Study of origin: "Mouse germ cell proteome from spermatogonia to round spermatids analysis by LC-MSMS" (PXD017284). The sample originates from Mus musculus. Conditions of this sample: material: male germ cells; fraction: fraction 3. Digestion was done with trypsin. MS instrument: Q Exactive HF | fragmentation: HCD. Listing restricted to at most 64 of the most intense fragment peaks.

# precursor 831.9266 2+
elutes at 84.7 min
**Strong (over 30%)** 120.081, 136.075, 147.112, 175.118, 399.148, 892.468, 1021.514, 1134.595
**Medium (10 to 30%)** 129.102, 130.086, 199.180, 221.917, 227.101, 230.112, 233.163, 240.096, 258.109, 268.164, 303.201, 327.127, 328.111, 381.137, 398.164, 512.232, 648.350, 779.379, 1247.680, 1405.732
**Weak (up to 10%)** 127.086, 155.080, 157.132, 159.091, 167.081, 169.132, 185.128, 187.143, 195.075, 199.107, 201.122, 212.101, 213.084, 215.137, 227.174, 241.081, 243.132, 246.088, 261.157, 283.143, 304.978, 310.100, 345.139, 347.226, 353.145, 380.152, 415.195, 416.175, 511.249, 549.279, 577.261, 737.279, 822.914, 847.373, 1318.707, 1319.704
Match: QESALIELMVC[Carbamidomethyl]TIR
Certainty: 0.99
Formula: C70H123N19O23S2
Calculated monoisotopic mass: 1661.8481 Da
Error: -5.7 ppm
Explained intensity: 53%
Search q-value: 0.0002
From protein: Cohesin subunit SA-1 (Stag1, Q9D3E6)
Taxon: Mus musculus
Order not shown by the fragments: Q1-E2, C11-I13
Peak identities: internal AL-CO 157.132 | y1 175.118 | internal AL 185.128 | internal TI-CO 187.143 | internal LI-CO 199.180 | internal TI 215.137 | internal LI 227.174 | a2 230.112 | b2-H2O 240.096 | b2-NH3 241.081 | internal IE 243.132 | b2 258.109 | b3-H2O 327.127 | b3-NH3 328.111 | b3 345.139 | b4-H2O 398.164 | b4-NH3 399.148 | b4 416.175 | b5-H2O 511.249 | b5-NH3 512.232 | y4 549.279 | y5 648.350 | y6 779.379 | precursor-H2O(2+) 822.914 | y7 892.468 | y8 1021.514 | y9 1134.595 | y10 1247.680 | y11 1318.707 | y11 iso1 1319.704